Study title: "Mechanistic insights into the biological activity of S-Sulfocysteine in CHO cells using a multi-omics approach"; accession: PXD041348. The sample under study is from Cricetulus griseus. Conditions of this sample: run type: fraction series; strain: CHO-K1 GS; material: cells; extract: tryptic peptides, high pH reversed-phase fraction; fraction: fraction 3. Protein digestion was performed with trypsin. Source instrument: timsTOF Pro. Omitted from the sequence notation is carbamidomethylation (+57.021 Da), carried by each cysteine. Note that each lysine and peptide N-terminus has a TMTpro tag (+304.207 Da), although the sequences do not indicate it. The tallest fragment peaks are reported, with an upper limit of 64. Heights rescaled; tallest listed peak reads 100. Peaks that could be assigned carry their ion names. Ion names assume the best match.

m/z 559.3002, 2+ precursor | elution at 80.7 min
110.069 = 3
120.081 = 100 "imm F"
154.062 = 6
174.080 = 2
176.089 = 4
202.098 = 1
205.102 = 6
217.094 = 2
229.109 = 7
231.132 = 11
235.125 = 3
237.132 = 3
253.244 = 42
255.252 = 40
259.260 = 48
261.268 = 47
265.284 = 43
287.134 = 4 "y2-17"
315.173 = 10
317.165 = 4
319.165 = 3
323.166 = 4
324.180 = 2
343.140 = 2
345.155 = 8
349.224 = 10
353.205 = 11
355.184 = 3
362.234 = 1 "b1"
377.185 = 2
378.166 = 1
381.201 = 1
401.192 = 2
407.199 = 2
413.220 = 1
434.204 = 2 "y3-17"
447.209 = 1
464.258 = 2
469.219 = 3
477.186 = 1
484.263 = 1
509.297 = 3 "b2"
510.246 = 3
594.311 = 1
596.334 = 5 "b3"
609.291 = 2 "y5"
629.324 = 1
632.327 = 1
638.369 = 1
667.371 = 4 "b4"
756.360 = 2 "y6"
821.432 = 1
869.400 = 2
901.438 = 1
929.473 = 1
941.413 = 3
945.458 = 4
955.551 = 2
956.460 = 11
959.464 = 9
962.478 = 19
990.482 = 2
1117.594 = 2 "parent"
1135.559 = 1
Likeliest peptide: GFSAFER
How sure: 95%
Also possible: none
Chemical formula: C45[13C]7H77N11[15N]2O14
Monoisotopic mass: 1116.5888 Da
Precursor mass error: -2.7 ppm
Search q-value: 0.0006